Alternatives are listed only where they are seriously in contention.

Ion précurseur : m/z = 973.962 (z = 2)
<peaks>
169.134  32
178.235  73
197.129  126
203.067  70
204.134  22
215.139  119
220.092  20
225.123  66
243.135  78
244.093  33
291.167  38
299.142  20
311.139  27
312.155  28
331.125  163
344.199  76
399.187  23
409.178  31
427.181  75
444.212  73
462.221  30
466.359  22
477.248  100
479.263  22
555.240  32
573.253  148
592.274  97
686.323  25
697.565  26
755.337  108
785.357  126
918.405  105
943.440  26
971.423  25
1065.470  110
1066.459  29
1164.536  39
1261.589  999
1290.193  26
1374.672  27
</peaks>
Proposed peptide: ELSDQIPVFYYDWSGK [very strong, 99%]
Elemental formula: C92H127N19O28 | Theoretical neutral mass: 1945.9098 Da | Backbone bonds with an ion: 11 of 15 | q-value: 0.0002 | Protein: Protein arginine N-methyltransferase (LOC113498157, A0A7E5VZY1) | Protein positions: 262-277 | Species: Trichoplusia ni | Neutral mass: 1945.909 Da | Order not fixed by the main ion series: E1-L2, S3-Q5, G15-K16
Assigned peaks: PV-CO internal at 169.134 | PV internal at 197.129 | SD internal at 203.067 | y2 at 204.134 | a2 at 215.139 | b2-H2O at 225.123 | b2 at 243.135 | DQ internal at 244.093 | y3 at 291.167 | FY internal at 311.139 | b3-H2O at 312.155 | SDQ internal at 331.125 | PVF internal at 344.199 | b4-H2O at 427.181 | LSDQ internal at 444.212 | y4 at 477.248 | b5-H2O at 555.240 | b5 at 573.253 | y5 at 592.274 | y6 at 755.337 | y7 at 918.405 | y8 at 1065.470 | y9 at 1164.536 | y10 at 1261.589 | y11 at 1374.672

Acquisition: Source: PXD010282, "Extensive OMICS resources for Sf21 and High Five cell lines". Species listed for the study: Spodoptera frugiperda and Trichoplusia ni. Sample conditions: strain: High Five; material: cells; extract: tryptic peptides, high pH reversed-phase prefractionated; method: MaxQuant Andromeda peak list, HCD FTMS. Digestion was done with trypsin. Fragment peaks have been charge-reduced to 1+ wherever their charge could be determined.